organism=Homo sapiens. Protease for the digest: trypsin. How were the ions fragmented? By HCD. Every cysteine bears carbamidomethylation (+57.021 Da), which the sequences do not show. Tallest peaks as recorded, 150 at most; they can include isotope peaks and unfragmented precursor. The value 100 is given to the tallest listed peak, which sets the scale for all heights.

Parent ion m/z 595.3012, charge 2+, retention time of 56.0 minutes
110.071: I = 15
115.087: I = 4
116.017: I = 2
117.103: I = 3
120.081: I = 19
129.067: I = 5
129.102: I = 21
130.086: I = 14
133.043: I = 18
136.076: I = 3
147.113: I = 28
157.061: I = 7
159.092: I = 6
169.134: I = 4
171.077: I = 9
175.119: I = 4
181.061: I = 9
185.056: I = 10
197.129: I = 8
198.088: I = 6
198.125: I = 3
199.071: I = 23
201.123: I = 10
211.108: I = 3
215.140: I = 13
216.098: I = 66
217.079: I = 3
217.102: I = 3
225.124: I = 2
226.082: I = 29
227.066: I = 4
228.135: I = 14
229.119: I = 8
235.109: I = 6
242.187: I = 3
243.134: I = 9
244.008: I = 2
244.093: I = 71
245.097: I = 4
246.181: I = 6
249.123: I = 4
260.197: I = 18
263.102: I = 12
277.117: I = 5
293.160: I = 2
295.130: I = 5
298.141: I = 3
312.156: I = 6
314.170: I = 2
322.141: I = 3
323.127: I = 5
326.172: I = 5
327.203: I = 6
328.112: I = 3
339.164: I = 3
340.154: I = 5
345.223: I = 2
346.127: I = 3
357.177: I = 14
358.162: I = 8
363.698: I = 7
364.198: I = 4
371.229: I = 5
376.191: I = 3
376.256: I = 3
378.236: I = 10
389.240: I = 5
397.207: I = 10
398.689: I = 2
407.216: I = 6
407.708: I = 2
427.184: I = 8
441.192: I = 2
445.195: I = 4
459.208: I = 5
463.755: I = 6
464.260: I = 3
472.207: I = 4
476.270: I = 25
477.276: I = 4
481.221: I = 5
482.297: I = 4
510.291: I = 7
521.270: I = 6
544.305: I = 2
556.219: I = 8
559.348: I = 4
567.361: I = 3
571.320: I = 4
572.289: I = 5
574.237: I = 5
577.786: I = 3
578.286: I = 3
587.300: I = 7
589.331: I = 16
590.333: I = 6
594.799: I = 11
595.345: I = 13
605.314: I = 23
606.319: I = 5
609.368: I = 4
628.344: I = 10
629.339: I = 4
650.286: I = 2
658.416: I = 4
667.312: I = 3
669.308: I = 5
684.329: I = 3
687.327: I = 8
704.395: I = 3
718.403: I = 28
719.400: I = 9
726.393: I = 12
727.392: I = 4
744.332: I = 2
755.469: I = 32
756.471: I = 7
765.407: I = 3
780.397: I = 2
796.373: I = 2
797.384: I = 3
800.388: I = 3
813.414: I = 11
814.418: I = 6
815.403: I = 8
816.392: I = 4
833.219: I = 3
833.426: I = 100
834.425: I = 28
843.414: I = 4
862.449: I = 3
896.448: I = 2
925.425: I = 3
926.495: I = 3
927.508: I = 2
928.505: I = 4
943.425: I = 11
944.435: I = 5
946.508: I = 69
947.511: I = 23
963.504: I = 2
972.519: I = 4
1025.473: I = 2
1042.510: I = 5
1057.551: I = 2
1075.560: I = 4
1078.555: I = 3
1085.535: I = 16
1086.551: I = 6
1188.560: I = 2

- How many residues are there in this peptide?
  Length: 10 residues.

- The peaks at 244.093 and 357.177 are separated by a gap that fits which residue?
  The residue matching the gap of 113.084 is leucine or isoleucine (L/I), residue mass 113.084.

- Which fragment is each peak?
    147.11 y(1) +K
  260.20 y(2) +L
  389.24 y(3) +E
  476.27 y(4) +S
  605.31 y(5) +E
  718.40 y(6) +L
  833.43 y(7) +D
  946.51 y(8) +I
  1075.56 y(9) +E
  244.09 b(2) +NE
  357.18 b(3) +I
  472.21 b(4) +D
  129.10 y(1)-H2O
  130.09 y(1)-NH3
  242.19 y(2)-H2O
  371.23 y(3)-H2O
  587.30 y(5)-H2O
  816.39 y(7)-NH3
  928.51 y(8)-H2O
  1057.55 y(9)-H2O
  226.08 b(2)-H2O
  227.07 b(2)-NH3
  339.16 b(3)-H2O
  340.15 b(3)-NH3
  1025.47 b(9)-H2O
  216.10 a(2)
  201.12 ID-CO internal
  215.14 EI-CO internal
  225.12 EI-H2O internal
  229.12 ID internal
  243.13 EI internal
  328.11 ESE-H2O internal
  346.13 ESE internal
  358.16 EID internal
  445.20 DLES internal
  459.21 LESE internal
  217.10 a(2) M+1
  245.10 b(2) M+1
  477.28 y(4) M+1
  606.32 y(5) M+1
  834.43 y(7) M+1
  947.51 y(8) M+1

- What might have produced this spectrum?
  - NEIDLESELK, probability 0.99

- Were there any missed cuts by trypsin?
  No.